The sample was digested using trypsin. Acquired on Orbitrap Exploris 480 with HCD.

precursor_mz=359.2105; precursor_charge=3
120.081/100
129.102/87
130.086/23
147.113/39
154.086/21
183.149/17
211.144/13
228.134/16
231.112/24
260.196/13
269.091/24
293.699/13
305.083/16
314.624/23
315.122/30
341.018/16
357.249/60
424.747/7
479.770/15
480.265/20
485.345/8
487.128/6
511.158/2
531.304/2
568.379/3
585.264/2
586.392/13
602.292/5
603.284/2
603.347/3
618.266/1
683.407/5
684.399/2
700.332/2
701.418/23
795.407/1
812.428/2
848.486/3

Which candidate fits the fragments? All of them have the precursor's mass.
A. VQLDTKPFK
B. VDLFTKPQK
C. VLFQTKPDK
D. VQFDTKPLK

Pick D, VQFDTKPLK. Matched b and y ion counts: 4 for A, 1 for B, 1 for C and 10 for D.

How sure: 99%
Explained peaks: 120.081: immonium F, 129.102: y1-H2O, 357.249: y3, 147.113: y1, 701.418: y6, 130.086: y1-NH3, 480.265: y8-NH3^2, 183.149: int PL-CO, 228.134: b2, 479.770: y8-H2O^2, 586.392: y5, 211.144: int PL, 260.196: y2, 293.699: y5^2, 485.345: y4, 424.747: y7^2, 683.407: y6-H2O, 848.486: y7, 568.379: y5-H2O